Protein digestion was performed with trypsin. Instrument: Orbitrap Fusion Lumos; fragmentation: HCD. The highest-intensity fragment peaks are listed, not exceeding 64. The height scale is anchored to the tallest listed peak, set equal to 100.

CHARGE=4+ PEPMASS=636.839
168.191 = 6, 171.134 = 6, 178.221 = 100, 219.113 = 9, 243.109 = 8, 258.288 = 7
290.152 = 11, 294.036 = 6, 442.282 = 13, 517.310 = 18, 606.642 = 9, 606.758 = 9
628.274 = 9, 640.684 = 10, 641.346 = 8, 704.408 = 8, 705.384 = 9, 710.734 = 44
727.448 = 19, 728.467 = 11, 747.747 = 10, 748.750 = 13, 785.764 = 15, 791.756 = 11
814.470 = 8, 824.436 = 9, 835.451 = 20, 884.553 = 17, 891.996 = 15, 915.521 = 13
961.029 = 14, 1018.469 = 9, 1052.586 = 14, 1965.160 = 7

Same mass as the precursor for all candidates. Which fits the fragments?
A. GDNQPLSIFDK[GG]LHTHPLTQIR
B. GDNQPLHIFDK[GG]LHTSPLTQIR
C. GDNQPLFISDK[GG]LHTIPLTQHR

The answer is B, GDNQPLHIFDK[GG]LHTSPLTQIR. The number of matched b and y ions is 5 for A, 11 for B and 2 for C.

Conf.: confident, 99%
Peak assignments: y4 517.310 | b15(3+) 606.642 | y15(3+) 640.684 | y11(2+) 704.408 | y17(3+) 710.734 | y6 727.448 | y7 814.470 | y13(2+) 835.451 | y14(2+) 891.996 | y8 915.521 | y9 1052.586